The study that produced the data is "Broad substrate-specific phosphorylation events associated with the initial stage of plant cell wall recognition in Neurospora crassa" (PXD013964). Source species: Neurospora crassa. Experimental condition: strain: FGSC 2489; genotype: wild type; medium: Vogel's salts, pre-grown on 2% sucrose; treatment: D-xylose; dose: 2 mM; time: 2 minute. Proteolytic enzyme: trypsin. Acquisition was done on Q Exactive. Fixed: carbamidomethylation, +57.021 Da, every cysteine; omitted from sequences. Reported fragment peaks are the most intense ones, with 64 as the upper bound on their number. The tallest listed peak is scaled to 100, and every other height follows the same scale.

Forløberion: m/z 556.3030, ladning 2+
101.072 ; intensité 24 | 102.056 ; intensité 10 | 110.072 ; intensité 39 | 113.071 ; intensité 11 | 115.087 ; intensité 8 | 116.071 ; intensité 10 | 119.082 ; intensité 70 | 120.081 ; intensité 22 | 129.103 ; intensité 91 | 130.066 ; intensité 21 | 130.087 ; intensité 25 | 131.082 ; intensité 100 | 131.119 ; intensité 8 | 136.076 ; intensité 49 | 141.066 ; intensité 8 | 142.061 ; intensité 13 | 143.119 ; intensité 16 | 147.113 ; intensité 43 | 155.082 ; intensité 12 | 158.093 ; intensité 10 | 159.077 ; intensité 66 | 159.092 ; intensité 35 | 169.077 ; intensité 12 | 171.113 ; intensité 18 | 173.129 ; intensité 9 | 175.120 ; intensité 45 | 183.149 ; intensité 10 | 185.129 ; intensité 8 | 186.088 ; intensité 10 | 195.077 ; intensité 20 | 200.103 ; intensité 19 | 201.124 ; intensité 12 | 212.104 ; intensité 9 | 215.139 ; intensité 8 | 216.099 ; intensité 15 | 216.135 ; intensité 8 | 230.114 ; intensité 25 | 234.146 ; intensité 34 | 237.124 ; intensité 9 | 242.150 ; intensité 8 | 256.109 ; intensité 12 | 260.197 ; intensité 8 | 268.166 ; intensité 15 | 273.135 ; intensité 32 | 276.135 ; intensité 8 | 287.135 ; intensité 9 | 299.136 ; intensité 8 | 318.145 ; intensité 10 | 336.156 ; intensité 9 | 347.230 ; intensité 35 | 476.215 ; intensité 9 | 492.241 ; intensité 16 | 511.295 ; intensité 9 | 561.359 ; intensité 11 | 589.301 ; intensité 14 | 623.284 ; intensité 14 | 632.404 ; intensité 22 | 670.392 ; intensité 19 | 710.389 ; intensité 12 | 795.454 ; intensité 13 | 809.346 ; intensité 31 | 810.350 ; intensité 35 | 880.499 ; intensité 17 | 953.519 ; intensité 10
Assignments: 147.113 [y_1] | 234.146 [y_2] | 347.230 [y_3] | 561.359 [y_5] | 632.404 [y_6] | 795.454 [y_7] | 159.077 [b_2] | 216.099 [b_3] | 129.103 [y_1-H2O] | 130.087 [y_1-NH3] | 216.135 [y_2-H2O] | 141.066 [b_2-H2O] | 299.136 [b_4-H2O] | 131.082 [a_2] | 212.104 [internal-AGT-H2O] | 230.114 [internal-AGT] | 318.145 [internal-TYA-H2O] | 336.156 [internal-TYA] | 136.076 [immonium Y]
Putative peptide: SAGTYATIISK 0.99
Chemical formula: C49H82N12O17
Monoisotopic mass: 1110.5921 Da
Matched intensity: 43%
Cleavages seen: 8 of 10
Source protein: Large ribosomal subunit protein uL2m (rml2, Q7SCX7)
Organism: Neurospora crassa